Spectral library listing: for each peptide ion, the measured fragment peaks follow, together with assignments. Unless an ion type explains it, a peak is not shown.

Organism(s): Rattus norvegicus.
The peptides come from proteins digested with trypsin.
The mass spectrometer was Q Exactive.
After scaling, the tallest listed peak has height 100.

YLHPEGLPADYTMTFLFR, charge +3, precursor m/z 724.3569
120.0812	25 Imm-F
136.0748	100 Imm-Y
141.1025	11 internal PA-CO
169.0978	12 internal PA
175.1179	30 y1
284.1246	70 internal PEG
305.1581	12 y2-NH3
322.1890	19 y2
397.2102	14 internal PEGL
414.2143	44 b3
435.2675	20 y3
582.3418	47 y4
683.3914	84 y5
697.3314	15 b6
782.4196	16 a7
810.4115	73 b7
814.4323	68 y6
915.4810	50 y7
1078.5221	14 y8
1093.5273	38 b10
1193.5598	13 y9
Conf.: secure

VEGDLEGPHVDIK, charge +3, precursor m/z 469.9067
129.1024	71 y1-H2O
130.0864	45 y1-NH3
147.1127	73 y1
201.1219	100 a2
229.1188	32 b2
260.1978	79 y2
449.2148	15 internal PHVD
708.3932	17 y6
765.4311	40 y7
894.4623	21 y8
Conf.: secure

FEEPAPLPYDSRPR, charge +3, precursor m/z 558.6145
120.0805	100 Imm-F
136.0753	40 Imm-Y
141.1015	17 internal PA-CO
169.0962	21 internal PA
175.1185	19 y1
183.1497	24 internal PL-CO
211.1447	9 internal PL
249.1214	72 a2
258.1578	11 y4 2+
272.1723	10 y2
277.1202	47 b2
376.1491	8 internal PYD
445.7310	36 y7 2+
515.3040	23 y4
550.7962	41 y9 2+
586.3120	13 y10 2+
634.8411	31 y11 2+
690.3610	11 y12-H2O 2+
873.4214	16 y7-NH3
890.4431	26 y7
Conf.: secure

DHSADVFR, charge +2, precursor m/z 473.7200
120.0806	61 Imm-F
158.0923	23 y1-NH3
175.1186	100 y1
225.0972	36 a2
253.0928	89 b2
421.2554	35 y3
526.1830	23 b5
607.3194	28 y5
694.3550	91 y6
Conf.: secure

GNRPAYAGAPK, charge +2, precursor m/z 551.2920
129.1025	40 y1-H2O
130.0867	11 y1-NH3
136.0749	7 Imm-Y
147.1129	29 y1
169.0957	5 internal PA
226.1542	26 y2-H2O
244.1639	100 y2
315.1993	6 y3
328.1698	13 b3
372.2208	4 y4
659.3194	5 b6
730.3626	7 b7
759.3819	7 a8
774.4100	5 y8
787.3885	29 b8
858.4093	72 b9
Conf.: secure